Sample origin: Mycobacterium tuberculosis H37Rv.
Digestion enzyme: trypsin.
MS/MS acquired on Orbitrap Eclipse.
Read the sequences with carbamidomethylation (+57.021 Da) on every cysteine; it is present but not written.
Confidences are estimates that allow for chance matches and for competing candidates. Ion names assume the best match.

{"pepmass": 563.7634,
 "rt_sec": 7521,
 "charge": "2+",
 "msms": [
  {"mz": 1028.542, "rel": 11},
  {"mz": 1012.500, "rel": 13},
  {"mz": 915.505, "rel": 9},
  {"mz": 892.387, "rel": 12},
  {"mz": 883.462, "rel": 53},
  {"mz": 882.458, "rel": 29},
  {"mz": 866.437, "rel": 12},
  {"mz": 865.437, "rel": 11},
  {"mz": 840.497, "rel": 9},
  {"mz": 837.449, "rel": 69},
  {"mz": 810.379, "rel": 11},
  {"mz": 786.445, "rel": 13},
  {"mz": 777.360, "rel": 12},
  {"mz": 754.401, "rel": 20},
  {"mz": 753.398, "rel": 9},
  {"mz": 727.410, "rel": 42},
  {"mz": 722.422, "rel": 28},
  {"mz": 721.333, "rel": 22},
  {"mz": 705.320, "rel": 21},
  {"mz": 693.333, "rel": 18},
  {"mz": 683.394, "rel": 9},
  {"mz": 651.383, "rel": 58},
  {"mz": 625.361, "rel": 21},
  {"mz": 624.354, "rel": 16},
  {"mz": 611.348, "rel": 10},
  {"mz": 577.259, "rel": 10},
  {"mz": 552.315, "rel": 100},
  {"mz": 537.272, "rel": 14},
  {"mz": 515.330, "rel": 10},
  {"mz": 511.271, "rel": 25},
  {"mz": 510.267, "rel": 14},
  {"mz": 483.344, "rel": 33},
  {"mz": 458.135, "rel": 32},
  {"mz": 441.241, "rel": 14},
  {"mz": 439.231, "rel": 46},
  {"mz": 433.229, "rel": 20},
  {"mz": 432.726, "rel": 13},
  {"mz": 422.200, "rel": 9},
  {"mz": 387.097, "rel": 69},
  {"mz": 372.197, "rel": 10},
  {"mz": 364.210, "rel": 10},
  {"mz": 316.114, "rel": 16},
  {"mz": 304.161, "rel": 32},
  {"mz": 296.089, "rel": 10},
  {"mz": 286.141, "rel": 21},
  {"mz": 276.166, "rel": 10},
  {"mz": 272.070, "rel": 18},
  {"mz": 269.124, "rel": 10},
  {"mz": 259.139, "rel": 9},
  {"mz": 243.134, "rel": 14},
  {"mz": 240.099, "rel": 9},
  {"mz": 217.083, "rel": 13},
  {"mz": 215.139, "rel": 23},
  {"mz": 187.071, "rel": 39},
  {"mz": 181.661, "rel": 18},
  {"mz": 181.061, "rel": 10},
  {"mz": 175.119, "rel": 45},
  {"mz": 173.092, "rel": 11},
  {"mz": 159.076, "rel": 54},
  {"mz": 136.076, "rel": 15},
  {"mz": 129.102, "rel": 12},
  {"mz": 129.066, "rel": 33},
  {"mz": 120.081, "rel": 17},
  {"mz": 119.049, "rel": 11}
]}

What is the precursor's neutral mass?
1125.512 Da [(m/z − 1.00728) × 2].

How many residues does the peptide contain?
Residue count: 9.

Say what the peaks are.
136.076 imm Y | 175.119 y(1) | 259.139 y(2)-NH3 | 272.070 b(2)-H2O | 276.166 y(2) | 286.141 DAV internal | 387.097 b(3)-H2O | 422.200 y(3)-NH3 | 439.231 y(3) | 458.135 b(4)-H2O | 552.315 y(4) | 651.383 y(5) | 722.422 y(6) | 837.449 y(7)

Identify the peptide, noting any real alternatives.
ECDAVLYTR
Probability correct: 99%

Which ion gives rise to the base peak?
m/z: 552.315 | Ion: y(4) | Description: the last 4 residues (LYTR), charge 1+

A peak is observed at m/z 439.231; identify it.
That's y(3) at m/z 439.231, in other words the last 3 residues (YTR), charge 1+.

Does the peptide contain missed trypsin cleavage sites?
Count: 0.

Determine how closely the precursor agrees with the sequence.
Computed m/z 563.7635, giving -0.2 ppm error.